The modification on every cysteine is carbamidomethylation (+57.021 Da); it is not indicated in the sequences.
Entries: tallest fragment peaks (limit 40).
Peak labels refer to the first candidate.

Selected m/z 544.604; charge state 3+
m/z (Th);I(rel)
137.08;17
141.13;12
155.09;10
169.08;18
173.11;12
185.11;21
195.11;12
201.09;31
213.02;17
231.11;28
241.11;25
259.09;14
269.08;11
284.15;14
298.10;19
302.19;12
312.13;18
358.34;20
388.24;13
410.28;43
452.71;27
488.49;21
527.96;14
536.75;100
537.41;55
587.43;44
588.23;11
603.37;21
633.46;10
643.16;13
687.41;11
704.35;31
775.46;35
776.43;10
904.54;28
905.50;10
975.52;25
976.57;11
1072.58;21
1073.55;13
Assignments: 185.11 [y1+ +R(+10.01)]; 410.28 [y3+ +PQ]; 603.37 [y5+ +GK(+8.01)]; 704.35 [y6+ +T]; 775.46 [y7+ +A]; 388.24 [y7++]; 904.54 [y8+ +E]; 452.71 [y8++]; 975.52 [y9+ +A]; 488.49 [y9++]; 1072.58 [y10+ +P]; 536.75 [y10++]; 358.34 [y10+++]; 587.43 [y11++ +T]; 259.09 [b2+ +EE]; 527.96 [y10-H2O++]; 241.11 [b2-H2O+]; 312.13 [b3-H2O+]; 231.11 [a2+]; 687.41 [y13++ or y6-NH3+]; 776.43 [y7+ isotope]; 905.50 [y8+ isotope]; 976.57 [y9+ isotope]; 1073.55 [y10+ isotope]
Candidate sequences:
#1 EEAETPAEATGK(+8.01)PQR(+10.01) - 0.99
PTMs: a heavy SILAC label on K12 and a heavy SILAC label on R15
Molecular formula: C54[13C]12H108N14[15N]6O27
Calculated mass: 1630.7917 Da
Protein: Protein KRI1 homolog (KRI1, Q8N9T8)
Location: 593-607
Protein's organism: Homo sapiens
Measured neutral mass: 1630.790 Da

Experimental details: This one is from Homo sapiens. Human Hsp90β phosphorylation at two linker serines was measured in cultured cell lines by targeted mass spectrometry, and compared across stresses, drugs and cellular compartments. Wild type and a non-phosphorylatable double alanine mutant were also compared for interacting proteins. Mass spectrometer: Orbitrap Fusion. MS2 resolution: low (0.5 m/z tolerance).